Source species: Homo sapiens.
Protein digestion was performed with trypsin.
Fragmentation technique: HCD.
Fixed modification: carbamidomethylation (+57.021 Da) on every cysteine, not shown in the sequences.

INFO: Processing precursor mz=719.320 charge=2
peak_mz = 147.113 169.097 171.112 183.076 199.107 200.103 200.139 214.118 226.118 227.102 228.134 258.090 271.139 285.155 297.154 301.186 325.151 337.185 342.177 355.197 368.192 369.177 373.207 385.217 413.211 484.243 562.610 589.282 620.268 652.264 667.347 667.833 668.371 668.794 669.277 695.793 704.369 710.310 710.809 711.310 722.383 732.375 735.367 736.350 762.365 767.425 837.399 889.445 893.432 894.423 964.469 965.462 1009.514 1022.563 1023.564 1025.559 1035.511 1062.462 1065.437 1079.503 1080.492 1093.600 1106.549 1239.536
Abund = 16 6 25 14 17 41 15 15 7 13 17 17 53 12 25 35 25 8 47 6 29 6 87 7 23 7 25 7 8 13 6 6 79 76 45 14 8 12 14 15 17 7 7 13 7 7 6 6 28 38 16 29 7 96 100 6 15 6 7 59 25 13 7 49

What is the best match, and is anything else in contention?
TPCNAGTFSQ[Deamidated]PEK [0.99]

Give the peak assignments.
y3: 373.207
y12^2: 668.794
y10: 1079.503
y11: 1239.536
y8: 894.423
y9: 965.462
a2: 171.112
b2: 199.107
y1: 147.113
prec-NH3^2 iso1: 711.310
prec-NH3^2: 710.809
y6: 736.350
prec-H2O^2: 710.310
y11^2: 620.268
b10: 1065.437
y4-H2O: 484.243
y5: 589.282
y3-H2O: 355.197
y7: 837.399

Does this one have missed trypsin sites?
Missed cleavages: none.

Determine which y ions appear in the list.
y1, y3, y5, y6, y7, y8, y9, y10, y11 and y12.